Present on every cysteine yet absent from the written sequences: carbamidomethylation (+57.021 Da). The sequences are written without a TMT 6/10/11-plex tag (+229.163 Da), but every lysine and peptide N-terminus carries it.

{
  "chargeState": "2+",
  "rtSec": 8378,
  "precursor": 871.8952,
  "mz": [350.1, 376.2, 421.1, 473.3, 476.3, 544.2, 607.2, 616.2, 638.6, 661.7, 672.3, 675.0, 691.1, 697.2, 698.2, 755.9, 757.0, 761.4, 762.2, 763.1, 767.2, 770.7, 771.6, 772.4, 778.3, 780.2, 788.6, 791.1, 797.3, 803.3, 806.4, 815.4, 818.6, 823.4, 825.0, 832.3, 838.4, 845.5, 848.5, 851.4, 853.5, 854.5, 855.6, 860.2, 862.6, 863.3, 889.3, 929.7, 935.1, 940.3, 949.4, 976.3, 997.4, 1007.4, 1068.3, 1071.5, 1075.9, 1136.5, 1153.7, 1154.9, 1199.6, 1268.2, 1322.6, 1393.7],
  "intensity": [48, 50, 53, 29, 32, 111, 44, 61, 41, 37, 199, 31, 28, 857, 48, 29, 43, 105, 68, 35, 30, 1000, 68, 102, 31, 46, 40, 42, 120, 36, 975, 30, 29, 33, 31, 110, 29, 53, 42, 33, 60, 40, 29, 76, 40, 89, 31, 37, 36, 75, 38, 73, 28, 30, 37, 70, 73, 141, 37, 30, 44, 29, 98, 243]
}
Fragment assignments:
- 350.1: y3
- 421.1: y4
- 607.2: y5
- 767.2: y6
- 1071.5: y9
- 1199.6: y10
- 473.3: b2
- 544.2: b3
- 672.3: b4
- 832.3: b5
- 889.3: b6
- 1136.5: b8
- 1322.6: b9
- 1393.7: b10
- 815.4: b5-17
Candidates:
#1 DQAQCGSCWAFAL - 99%
Mass error: +0.2 ppm
Bond coverage: 9 of 12
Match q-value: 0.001
Observed mass: 1741.776 Da
Termini: one end was not made by the enzyme

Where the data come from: Organism(s): Paratrimastix pyriformis. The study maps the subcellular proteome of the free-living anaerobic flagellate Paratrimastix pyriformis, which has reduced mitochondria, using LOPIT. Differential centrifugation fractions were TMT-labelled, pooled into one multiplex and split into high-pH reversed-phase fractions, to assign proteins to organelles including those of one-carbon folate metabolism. Experimental condition: material: cells; tmt channels: differential centrifugation subcellular fractions (LOPIT). Digestion protease: trypsin. Instrument: Orbitrap Fusion, CID. Fragment tolerance: 0.5 m/z.